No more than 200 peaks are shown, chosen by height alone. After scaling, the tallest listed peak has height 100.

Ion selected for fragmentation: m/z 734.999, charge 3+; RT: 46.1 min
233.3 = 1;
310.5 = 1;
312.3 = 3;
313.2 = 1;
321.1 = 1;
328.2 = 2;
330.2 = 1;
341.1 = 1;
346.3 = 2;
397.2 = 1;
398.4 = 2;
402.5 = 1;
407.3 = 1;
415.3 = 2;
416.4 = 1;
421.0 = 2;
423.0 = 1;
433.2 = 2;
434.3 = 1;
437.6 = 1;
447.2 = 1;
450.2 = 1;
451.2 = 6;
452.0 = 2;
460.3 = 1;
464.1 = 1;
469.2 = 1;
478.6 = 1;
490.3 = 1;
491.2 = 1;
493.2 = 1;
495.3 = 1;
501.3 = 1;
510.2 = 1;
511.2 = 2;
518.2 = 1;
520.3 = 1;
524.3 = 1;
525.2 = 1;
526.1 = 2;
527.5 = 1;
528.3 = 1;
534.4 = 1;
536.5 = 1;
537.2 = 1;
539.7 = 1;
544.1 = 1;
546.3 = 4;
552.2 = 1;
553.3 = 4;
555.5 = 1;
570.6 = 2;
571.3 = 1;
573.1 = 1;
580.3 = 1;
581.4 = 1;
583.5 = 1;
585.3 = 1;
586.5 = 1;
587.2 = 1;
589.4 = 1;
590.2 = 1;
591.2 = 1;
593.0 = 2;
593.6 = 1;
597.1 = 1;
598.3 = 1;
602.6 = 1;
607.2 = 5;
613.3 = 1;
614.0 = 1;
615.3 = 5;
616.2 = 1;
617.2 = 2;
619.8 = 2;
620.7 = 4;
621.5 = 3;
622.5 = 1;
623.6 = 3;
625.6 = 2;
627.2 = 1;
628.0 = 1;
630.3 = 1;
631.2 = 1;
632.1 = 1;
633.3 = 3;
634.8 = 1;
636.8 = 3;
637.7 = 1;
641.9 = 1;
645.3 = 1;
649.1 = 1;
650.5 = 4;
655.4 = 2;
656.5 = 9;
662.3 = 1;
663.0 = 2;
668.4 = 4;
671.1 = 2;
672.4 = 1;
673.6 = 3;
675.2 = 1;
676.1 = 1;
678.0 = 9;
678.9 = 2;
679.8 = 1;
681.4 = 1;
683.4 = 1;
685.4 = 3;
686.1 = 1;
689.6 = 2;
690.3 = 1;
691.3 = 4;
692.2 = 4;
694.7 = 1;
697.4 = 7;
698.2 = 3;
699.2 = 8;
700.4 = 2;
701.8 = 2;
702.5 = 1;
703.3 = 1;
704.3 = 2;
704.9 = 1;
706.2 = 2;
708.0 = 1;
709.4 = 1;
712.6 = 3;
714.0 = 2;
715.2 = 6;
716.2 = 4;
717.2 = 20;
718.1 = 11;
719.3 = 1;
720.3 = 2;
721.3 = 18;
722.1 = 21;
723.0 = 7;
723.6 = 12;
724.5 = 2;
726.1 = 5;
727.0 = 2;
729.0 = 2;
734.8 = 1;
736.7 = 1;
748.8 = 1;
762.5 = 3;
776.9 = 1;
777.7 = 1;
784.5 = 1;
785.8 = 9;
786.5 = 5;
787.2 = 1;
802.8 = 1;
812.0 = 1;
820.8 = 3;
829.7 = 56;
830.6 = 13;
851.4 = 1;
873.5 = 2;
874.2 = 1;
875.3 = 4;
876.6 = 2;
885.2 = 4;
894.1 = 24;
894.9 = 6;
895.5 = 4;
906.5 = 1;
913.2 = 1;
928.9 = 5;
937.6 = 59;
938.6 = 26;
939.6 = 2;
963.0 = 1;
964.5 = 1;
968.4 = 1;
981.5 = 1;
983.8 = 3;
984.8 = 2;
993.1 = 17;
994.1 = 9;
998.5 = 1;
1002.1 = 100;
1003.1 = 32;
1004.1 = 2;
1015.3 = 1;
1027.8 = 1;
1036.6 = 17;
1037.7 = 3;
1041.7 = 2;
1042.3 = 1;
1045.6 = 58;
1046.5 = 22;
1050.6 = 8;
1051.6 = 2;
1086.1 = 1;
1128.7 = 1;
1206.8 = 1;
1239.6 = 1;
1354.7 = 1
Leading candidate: ISESESESDYSDSAEIKQAK
Confidence in the match: very strong
Close rivals: none
PTMs: none | Share of listed intensity explained: 45% | Bonds covered: 8 of 19 | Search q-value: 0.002 | Protein: Outer surface protein D (ospD, Q44725) | Residues: 167-186 | Taxon: Borreliella burgdorferi | Precursor neutral mass: 2201.975 Da | Stretches of unproven order: D9-K20
Explained peaks:
ion	m/z
y(12)^2+	678.0
y(13)^2+	721.3
y(14)^2+	785.8
y(15)^2+	829.7
y(16)^2+	894.1
y(17)^2+	937.6
y(18)^2+	1002.1
y(19)^2+	1045.6
b(5)	546.3
b(6)	633.3
b(7)	762.5
y(19)-H2O^2+	1036.6
b(6)-H2O	615.3
b(12)-H2O^2+	656.5
y(18)-H2O^2+ or b(18)^2+	993.1
b(6)-H2O 13C	616.2

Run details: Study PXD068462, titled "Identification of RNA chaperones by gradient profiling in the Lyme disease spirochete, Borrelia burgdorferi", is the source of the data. The sample material stems from Borreliella burgdorferi. Conditions of this sample: run type: fraction series; strain: B31-5A4; material: cell lysate; medium: BSK-II medium; extract: glycerol gradient 10-40% fraction; fraction: fraction 3. Digestion: trypsin. Mass spectrometer: LTQ Orbitrap Velos. Fragmentation method: CID. Low-resolution MS/MS; allow 0.5 m/z on fragment masses.